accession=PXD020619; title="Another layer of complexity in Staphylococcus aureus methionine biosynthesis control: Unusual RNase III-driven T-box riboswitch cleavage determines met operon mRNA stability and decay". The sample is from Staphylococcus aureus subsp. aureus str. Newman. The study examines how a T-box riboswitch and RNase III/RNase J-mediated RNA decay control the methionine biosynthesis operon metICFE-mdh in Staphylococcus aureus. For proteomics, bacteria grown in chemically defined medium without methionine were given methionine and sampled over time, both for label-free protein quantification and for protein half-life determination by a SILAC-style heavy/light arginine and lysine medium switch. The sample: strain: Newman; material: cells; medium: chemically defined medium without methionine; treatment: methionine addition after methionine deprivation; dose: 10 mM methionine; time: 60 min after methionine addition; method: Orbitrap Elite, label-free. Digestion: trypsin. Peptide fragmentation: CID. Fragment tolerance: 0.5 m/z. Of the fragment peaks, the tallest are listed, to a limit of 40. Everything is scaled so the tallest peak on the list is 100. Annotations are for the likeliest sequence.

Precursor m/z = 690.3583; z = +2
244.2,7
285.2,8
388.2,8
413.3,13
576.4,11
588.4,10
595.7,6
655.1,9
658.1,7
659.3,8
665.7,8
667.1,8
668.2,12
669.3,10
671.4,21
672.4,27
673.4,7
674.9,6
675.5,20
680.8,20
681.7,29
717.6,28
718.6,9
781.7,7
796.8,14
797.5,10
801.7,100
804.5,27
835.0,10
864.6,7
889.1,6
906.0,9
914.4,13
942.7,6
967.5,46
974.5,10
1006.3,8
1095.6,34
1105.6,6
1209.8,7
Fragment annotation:
b_2	285.2
y_3	388.2
b_3	413.3
b_4	576.4
y_5	588.4
y_6	675.5
precursor-H2O 2+	681.7
y_7	804.5
y_8	967.5
b_8-H2O	974.5
y_9	1095.6
b_9	1105.6
y_10	1209.8
Proposed peptide: [Carbamidomethyl]-LNQYESSLIQK
Confidence in the match: 85%
Also possible: another sequence or form (confidence 15%)
PTMs: carbamidomethylation on the N-terminus
Chemical formula: C60H98N16O21
Precursor mass error: -5.2 ppm
Bonds covered: 8 of 10
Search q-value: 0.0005
Protein: N5-carboxyaminoimidazole ribonucleotide mutase (purE, A0A0H3K7Y1)
Taxon: Staphylococcus aureus
Residues whose order the peaks leave open: S7-L8, Q10-K11